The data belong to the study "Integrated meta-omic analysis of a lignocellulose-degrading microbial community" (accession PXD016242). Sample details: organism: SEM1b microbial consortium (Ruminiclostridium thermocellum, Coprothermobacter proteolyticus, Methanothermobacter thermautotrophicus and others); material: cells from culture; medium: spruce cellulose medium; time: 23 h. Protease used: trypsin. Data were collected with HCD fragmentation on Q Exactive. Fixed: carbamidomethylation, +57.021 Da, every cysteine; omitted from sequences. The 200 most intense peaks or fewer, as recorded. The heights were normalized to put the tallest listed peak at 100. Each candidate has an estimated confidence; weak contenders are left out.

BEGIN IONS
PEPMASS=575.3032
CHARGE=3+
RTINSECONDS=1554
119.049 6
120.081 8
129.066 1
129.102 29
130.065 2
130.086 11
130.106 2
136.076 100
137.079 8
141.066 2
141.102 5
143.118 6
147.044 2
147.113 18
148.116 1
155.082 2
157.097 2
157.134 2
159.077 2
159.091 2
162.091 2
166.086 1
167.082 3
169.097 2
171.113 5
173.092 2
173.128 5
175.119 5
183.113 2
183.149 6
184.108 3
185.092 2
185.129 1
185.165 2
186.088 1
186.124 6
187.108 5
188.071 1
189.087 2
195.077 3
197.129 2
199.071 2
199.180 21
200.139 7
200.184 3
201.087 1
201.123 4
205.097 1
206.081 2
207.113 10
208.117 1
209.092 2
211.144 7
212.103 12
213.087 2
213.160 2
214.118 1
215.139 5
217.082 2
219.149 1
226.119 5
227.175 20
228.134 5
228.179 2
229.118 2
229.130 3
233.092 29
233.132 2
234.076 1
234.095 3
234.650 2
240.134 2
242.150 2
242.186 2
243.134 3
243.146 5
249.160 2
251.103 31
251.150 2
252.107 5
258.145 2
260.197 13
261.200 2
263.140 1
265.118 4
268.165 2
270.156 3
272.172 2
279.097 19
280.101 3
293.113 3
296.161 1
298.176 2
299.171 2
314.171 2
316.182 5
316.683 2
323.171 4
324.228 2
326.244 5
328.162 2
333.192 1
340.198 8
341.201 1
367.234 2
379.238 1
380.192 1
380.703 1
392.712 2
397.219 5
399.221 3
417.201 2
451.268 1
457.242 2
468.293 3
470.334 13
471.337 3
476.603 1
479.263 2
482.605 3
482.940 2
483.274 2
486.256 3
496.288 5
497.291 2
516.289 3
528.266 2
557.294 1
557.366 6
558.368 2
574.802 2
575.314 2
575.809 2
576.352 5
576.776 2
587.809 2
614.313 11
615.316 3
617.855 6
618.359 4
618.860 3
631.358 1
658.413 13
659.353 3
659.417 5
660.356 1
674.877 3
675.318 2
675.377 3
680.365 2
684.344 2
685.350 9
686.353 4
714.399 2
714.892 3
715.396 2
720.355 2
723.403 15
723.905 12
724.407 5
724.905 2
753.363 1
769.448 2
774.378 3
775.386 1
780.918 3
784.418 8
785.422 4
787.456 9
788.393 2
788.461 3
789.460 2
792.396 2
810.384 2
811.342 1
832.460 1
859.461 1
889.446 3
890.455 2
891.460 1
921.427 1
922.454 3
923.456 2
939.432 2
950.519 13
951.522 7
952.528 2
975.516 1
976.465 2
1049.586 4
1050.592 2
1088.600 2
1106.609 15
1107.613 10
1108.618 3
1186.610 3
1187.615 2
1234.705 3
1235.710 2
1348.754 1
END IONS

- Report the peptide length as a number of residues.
  It has 15 residues.

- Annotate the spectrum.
  129.102 → y(1)-H2O
130.086 → y(1)-NH3
130.106 → y(1)-H2O isotope
136.076 → immonium Y
137.079 → immonium Y isotope
147.113 → y(1)
148.116 → y(1) isotope
157.097 → internal GV
167.082 → internal SP-H2O
183.149 → internal PI-CO
184.108 → internal PN-CO
185.092 → internal SP
186.124 → internal KG
189.087 → internal TS
199.180 → internal II-CO
200.184 → internal II-CO isotope
211.144 → internal PI
212.103 → internal PN
213.087 → internal DP
227.175 → internal II
228.179 → internal II isotope
242.186 → y(2)-H2O
243.146 → internal NK
251.103 → a(2)
252.107 → a(2) isotope
260.197 → y(2)
261.200 → y(2) isotope
263.140 → internal VY
265.118 → internal YE-CO
279.097 → b(2)
280.101 → b(2) isotope
293.113 → internal YE
298.176 → internal SPI
324.228 → internal PII
340.198 → internal PNK
341.201 → internal PNK isotope
397.219 → internal PNKG
399.221 → internal TSPI
470.334 → y(4)
471.337 → y(4) isotope
482.605 → y(13)^3
482.940 → y(13)^3 isotope
483.274 → y(13)^3 2nd isotope
496.288 → internal PNKGV
497.291 → internal PNKGV isotope
516.289 → y(9)-H2O^2
557.366 → y(5)
558.368 → y(5) isotope
617.855 → y(11)^2
618.359 → y(11)^2 isotope
618.860 → y(11)^2 2nd isotope
658.413 → y(6)
659.353 → internal PNKGVY
659.417 → y(6) isotope
660.356 → internal PNKGVY isotope
674.877 → y(12)^2
675.377 → y(12)^2 isotope
714.399 → y(13)-H2O^2
714.892 → y(13)-NH3^2
715.396 → y(13)-NH3^2 isotope
723.403 → y(13)^2
723.905 → y(13)^2 isotope
724.407 → y(13)^2 2nd isotope
724.905 → y(13)^2 3rd isotope
769.448 → y(7)-H2O
774.378 → b(7)
775.386 → b(7) isotope
780.918 → y(14)^2
787.456 → y(7)
788.461 → y(7) isotope
789.460 → y(7) 2nd isotope
950.519 → y(8)
951.522 → y(8) isotope
952.528 → y(8) 2nd isotope
1049.586 → y(9)
1050.592 → y(9) isotope
1088.600 → y(10)-H2O
1106.609 → y(10)
1107.613 → y(10) isotope
1108.618 → y(10) 2nd isotope
1234.705 → y(11)
1235.710 → y(11) isotope
1348.754 → y(12)

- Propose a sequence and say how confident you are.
  YDPNKGVYETSPIIK
Assignment confidence: 0.99